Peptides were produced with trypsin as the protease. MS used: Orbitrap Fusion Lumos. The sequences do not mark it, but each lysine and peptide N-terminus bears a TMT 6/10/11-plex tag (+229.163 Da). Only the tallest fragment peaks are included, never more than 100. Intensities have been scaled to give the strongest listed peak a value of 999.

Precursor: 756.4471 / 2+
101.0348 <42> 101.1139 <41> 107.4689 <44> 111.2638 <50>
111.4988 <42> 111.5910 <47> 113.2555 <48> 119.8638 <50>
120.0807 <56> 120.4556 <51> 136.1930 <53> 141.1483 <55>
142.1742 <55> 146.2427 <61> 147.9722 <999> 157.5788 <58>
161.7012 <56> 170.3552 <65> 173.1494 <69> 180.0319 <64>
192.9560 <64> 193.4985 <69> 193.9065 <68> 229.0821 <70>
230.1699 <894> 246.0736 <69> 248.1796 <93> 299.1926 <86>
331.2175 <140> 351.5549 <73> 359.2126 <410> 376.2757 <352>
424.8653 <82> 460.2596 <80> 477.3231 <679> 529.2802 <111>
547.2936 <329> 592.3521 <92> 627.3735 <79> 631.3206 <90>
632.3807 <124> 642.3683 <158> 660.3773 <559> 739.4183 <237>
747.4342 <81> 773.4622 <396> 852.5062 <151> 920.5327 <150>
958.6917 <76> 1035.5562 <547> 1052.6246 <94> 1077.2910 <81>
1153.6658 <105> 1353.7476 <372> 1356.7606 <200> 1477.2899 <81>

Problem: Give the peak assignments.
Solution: 376.28 (y1 +K), 477.32 (y2 +T), 592.35 (y3 +D), 739.42 (y4 +F), 852.51 (y5 +L), 1052.62 (y7 +SL), 1153.67 (y8 +T), 359.21 (b1 +E), 460.26 (b2 +T), 547.29 (b3 +S), 660.38 (b4 +L), 773.46 (b5 +L), 920.53 (b6 +F), 1035.56 (b7 +D), 529.28 (b3-H2O), 642.37 (b4-H2O), 331.22 (a1), 632.38 (a4), 747.43 (p-H2O^2), 120.08 (imm. F), 230.17 (tag ion)

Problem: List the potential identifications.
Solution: ETSLLFDTK
Posterior probability: 0.90
Close rivals: none in contention

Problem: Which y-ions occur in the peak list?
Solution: y1, y2, y3, y4, y5, y7 and y8.

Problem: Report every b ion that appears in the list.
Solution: b1, b2, b3, b4, b5, b6 and b7.

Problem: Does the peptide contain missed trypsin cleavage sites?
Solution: Count: 0.

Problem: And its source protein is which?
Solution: Aminopeptidase (ERAP2, A0A8P0SD25), residues 339 to 347 (not unique: other genes encoding it, 9).